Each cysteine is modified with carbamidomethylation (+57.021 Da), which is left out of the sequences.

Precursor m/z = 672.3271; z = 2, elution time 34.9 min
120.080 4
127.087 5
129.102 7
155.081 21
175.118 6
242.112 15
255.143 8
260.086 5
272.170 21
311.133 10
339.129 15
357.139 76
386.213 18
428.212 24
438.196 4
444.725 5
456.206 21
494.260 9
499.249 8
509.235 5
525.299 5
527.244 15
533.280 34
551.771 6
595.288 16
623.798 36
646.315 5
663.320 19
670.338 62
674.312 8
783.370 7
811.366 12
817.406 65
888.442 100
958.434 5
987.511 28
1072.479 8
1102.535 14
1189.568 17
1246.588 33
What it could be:
1) PGSDVAFHFNPR (prob. 99%)
PTMs: none | Precursor mass error: -1.6 ppm | Stretches of unproven order: none
Labelled peaks: 120.08 is imm. F; 127.09 is a2; 155.08 is b2; 175.12 is y1; 242.11 is b3; 255.14 is y2-NH3; 260.09 is int(GSD); 272.17 is y2; 339.13 is b4-H2O; 357.14 is b4; 386.21 is y3; 428.21 is a5; 438.20 is b5-H2O; 444.73 is y7^2; 456.21 is b5; 494.26 is y8^2; 499.25 is a6; 509.24 is b6-H2O; 527.24 is b6; 533.28 is y4; 551.77 is y9^2; 595.29 is y10^2; 623.80 is y11^2; 646.32 is a7; 663.32 is precursor-H2O^2; 670.34 is y5; 674.31 is b7; 783.37 is a8; 811.37 is b8; 817.41 is y6; 888.44 is y7; 958.43 is b9; 987.51 is y8; 1072.48 is b10; 1102.54 is y9; 1189.57 is y10; 1246.59 is y11

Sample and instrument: Sample organism: Homo sapiens. Fragmentation used: HCD.